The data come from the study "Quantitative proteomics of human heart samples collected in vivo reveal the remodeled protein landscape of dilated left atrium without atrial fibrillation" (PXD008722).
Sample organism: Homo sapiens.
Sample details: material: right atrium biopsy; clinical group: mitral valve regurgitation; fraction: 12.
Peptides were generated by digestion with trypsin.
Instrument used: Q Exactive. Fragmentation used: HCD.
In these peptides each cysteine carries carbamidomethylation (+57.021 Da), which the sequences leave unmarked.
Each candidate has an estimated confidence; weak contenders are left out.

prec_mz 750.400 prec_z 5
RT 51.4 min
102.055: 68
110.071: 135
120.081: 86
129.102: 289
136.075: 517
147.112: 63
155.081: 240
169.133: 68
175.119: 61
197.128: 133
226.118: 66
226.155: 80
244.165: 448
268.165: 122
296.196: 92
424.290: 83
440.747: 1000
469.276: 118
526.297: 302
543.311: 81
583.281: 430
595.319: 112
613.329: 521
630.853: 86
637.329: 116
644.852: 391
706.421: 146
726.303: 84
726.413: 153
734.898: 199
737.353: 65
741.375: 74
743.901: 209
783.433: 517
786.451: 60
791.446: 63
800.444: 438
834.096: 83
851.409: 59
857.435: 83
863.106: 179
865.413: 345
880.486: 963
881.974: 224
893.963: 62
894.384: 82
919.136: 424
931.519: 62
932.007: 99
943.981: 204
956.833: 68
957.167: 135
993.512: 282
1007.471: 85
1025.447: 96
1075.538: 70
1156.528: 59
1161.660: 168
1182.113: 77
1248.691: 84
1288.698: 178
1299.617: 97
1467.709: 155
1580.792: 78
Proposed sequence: RPEAEPGQKPVVPTLYVTEAEAHSPALPGLSGPQPK - 0.99
Elemental formula: C168H267N45O52 | Monoisotopic mass: 3746.9632 Da | Bond coverage: 22 of 35 | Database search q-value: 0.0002 | Source protein: Isoform 3 of Obscurin (OBSCN, Q5VST9-3) | Location: 6289-6324 | Residues the ladder does not order: R1-E5, P6-G7, P10-V11, P13-T14, T18-A22, P25-A26, P33-Q34
Fragment annotation: 102.055 Imm-E, 110.071 Imm-H, 129.102 y1-H2O, 136.075 Imm-Y, 147.112 y1, 155.081 internal-PG, 169.133 internal-PV-CO, 197.128 internal-PV, 226.118 internal-PQ, 226.155 y2-H2O, 244.165 y2, 268.165 internal-LPG, 296.196 internal-PVV, 424.290 internal-KPVV, 440.747 y9++, 469.276 y4, 526.297 y5, 583.281 b5, 595.319 b11++, 613.329 y6, 644.852 b12++, 726.413 y7, 734.898 b14-H2O++, 737.353 b7, 743.901 b14++, 783.433 y8, 791.446 b15-H2O++, 800.444 b15++, 834.096 b23+++, 863.106 b24+++, 865.413 b8, 880.486 y9, 881.974 b16++, 919.136 b26+++, 943.981 y19++, 956.833 b27+++, 957.167 b27+++ iso1, 993.512 b9, 1161.660 y12, 1182.113 b22++, 1248.691 y13, 1288.698 b12